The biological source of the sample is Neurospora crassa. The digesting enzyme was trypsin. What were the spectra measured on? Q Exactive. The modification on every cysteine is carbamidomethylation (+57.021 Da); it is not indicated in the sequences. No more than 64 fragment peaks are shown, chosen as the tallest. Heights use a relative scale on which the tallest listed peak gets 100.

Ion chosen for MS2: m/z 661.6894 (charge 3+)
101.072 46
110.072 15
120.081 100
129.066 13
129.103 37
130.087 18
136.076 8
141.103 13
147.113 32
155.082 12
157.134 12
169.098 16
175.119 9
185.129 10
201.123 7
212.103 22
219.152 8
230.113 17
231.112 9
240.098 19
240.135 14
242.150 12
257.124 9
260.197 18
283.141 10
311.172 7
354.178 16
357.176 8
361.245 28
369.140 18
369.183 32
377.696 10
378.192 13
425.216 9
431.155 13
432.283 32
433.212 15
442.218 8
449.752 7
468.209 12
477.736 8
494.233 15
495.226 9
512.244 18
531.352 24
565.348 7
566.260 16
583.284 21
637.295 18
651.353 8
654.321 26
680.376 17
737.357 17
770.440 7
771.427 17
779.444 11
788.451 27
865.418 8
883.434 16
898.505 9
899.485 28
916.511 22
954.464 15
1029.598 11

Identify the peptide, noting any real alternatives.
APAANSAATQALQQEVATLK, probability 0.98

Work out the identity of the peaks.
{"101.072": "Q immonium", "129.103": "y_1-H2O", "130.087": "y_1-NH3", "141.103": "a_2", "147.113": "y_1", "157.134": "AL-CO internal", "169.098": "b_2", "185.129": "AL internal", "212.103": "TQ-H2O internal", "230.113": "TQ internal", "240.135": "b_3", "242.150": "LQ internal", "257.124": "QQ internal", "260.197": "y_2", "311.172": "b_4", "354.178": "PAAN internal", "357.176": "QEV internal", "361.245": "y_3", "425.216": "b_5", "432.283": "y_4", "449.752": "y_8-H2O(2+)", "494.233": "b_6-H2O", "495.226": "b_6-NH3", "512.244": "b_6", "531.352": "y_5", "566.260": "b_7-NH3", "583.284": "b_7", "637.295": "b_8-NH3", "654.321": "b_8", "737.357": "b_9-H2O", "770.440": "y_7-H2O", "771.427": "y_7-NH3", "788.451": "y_7", "865.418": "b_10-H2O", "883.434": "b_10", "898.505": "y_8-H2O", "899.485": "y_8-NH3", "916.511": "y_8", "954.464": "b_11", "1029.598": "y_9"}

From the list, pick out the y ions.
y1, y2, y3, y4, y5, y7, y8 and y9.